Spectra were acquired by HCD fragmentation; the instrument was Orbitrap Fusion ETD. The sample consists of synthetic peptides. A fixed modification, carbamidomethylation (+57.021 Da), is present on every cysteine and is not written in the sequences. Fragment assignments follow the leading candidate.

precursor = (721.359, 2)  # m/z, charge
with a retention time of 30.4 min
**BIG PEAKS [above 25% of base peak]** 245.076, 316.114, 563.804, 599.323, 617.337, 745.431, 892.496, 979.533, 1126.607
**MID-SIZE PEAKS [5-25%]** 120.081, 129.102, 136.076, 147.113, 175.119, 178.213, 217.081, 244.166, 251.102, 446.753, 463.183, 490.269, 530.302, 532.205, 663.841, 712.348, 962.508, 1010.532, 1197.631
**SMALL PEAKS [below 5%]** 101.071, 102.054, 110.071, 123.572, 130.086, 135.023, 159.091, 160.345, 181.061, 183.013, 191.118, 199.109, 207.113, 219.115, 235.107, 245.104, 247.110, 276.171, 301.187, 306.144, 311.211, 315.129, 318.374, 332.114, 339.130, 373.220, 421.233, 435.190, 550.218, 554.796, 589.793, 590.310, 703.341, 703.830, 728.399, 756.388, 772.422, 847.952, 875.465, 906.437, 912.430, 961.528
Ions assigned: y1 at 175.119 | y4 at 530.302 | y5 at 617.337 | y6 at 745.431 | y6^2 at 373.220 | y7 at 892.496 | y7^2 at 446.753 | y8 at 979.533 | y8^2 at 490.269 | y9 at 1126.607 | y9^2 at 563.804 | y10 at 1197.631 | y10^2 at 599.323 | y11^2 at 663.841 | b2 at 245.076 | b3 at 316.114 | b4 at 463.183 | b5 at 550.218 | y6-17 at 728.399 | y7-17 at 875.465 | y8-18 at 961.528 | y8-17 at 962.508 | y9-18^2 at 554.796 | y10-18^2 at 590.310 | b5-18 at 532.205 | a2 at 217.081 | a4 at 435.190 | prec-18^2 at 712.348 | internal-AF-28 at 191.118 | internal-FS-28 at 207.113 | internal-AF at 219.115 | internal-FS at 235.107 | internal-FK at 276.171 | internal-AFS at 306.144 | Imm-Q at 101.071 | Imm-E at 102.054 | Imm-F at 120.081
Likeliest peptide: DEAFSFKSNLQR
Estimated probability: 99%
Modified residues: none
Explained intensity: 85%
Measured neutral mass: 1440.703 Da
Residues whose order the peaks leave open: N9-Q11